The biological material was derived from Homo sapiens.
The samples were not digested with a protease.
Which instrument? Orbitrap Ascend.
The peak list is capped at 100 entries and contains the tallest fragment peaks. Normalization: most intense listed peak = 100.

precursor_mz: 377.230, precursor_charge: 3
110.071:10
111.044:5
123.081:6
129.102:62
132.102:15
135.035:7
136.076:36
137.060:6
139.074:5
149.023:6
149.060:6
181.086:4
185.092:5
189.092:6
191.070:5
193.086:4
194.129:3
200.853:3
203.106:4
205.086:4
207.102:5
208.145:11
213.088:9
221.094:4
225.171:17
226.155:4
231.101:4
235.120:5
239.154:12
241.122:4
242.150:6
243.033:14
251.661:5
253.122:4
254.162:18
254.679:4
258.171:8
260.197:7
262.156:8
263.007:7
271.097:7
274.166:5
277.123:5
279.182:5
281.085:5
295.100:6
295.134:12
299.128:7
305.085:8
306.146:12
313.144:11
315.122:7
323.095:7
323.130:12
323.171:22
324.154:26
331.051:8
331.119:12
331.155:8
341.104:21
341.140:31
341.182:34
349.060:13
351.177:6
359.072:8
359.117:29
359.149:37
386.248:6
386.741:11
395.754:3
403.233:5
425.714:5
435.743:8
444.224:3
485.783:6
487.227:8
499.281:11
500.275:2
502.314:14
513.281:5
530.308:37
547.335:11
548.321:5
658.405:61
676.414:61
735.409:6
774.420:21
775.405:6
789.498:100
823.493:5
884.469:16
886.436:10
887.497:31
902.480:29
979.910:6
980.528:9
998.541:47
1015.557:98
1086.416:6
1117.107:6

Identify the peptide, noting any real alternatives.
KPDPRIYKL (confidence 95%)

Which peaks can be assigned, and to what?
{"132.102": "y1", "136.076": "immonium Y", "208.145": "b2-H2O", "226.155": "b2", "260.197": "y2", "323.171": "b3-H2O", "324.154": "b3-NH3", "341.182": "b3", "386.741": "y6-NH3^2", "435.743": "b7^2", "530.308": "internal-PRIY", "658.405": "internal-PRIYK", "789.498": "y6", "887.497": "y7-NH3"}

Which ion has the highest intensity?
The ion y6 gives the peak at m/z 789.498; it corresponds to the last 6 residues (PRIYKL), charge 1+.

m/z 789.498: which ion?
The ion at m/z 789.498 is y6, corresponding to the last 6 residues (PRIYKL), charge 1+.

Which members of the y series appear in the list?
y1, y2 and y6.